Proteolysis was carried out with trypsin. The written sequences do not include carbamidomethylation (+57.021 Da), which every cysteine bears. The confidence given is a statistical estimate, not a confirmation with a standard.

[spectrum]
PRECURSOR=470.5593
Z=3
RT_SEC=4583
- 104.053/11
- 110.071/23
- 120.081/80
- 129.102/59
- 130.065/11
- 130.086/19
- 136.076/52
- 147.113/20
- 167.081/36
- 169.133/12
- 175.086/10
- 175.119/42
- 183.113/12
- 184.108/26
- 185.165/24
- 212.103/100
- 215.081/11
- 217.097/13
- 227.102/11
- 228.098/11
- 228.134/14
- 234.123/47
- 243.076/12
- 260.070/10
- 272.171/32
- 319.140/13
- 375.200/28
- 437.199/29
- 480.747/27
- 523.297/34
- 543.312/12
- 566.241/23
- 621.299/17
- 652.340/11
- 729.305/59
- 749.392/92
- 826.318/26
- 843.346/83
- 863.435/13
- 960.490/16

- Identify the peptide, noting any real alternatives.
  NFGMPNPEGYRK
ID confidence: 99%

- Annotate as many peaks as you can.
  M immonium 104.053 | F immonium 120.081 | y1-H2O 129.102 | y1-NH3 130.086 | Y immonium 136.076 | y1 147.113 | a2 234.123 | b3 319.140 | y6^2 375.200 | y8^2 480.747 | y4 523.297 | y5 652.340 | y6 749.392 | y7 863.435 | y8 960.490

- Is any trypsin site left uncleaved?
  1 in total, after R11.

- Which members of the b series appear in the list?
  b3.

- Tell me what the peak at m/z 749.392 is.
  Ion y6 is the peak at m/z 749.392: the last 6 residues (PEGYRK), charge 1+.